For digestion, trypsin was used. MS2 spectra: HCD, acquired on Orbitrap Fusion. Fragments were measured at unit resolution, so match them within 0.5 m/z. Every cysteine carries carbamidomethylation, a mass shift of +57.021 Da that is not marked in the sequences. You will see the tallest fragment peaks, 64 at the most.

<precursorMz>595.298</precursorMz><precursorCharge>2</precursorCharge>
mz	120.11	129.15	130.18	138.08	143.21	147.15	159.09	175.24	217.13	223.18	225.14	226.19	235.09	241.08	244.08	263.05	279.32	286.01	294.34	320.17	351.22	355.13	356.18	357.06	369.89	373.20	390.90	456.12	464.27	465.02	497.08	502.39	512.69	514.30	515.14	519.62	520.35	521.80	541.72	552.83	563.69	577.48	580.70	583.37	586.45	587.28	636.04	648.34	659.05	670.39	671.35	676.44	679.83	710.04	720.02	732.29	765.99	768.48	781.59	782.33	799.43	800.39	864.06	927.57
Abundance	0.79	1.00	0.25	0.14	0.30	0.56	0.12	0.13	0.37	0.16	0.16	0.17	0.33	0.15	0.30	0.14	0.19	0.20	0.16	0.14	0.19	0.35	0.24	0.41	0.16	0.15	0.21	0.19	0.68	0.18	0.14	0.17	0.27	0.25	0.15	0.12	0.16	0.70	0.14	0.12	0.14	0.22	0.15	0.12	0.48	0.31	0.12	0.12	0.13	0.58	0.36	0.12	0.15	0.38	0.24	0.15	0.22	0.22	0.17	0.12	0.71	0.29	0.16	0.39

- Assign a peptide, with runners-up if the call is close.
  1. FDKEGVYGFK (prob. 0.99)

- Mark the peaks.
  129.15 y1-H2O
147.15 y1
235.09 a2
263.05 b2
294.34 y2
351.22 y3
373.20 b3-H2O
464.27 y8^2+
514.30 y4
520.35 b4
521.80 y9^2+
586.45 precursor-H2O^2+
648.34 a6
670.39 y6
676.44 b6
799.43 y7
800.39 y7 isotope
927.57 y8

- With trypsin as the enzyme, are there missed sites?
  1 skipped, after K3.